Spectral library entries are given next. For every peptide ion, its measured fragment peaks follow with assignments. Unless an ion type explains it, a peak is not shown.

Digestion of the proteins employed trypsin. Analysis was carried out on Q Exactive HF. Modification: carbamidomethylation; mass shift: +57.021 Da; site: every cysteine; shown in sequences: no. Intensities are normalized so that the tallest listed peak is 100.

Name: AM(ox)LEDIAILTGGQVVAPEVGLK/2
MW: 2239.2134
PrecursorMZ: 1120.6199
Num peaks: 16
219.079 11 b2
317.218 11 y3
576.232 11 b5
642.380 100 y6
689.313 11 b6
713.419 56 y7
760.351 31 b7
812.488 11 y8
873.439 21 b8
1096.635 16 y11
1153.655 45 y12
1254.703 56 y13
1367.791 48 y14
1480.868 6 y15
1551.905 23 y16
1552.908 26 y16 13C
Probability: 99%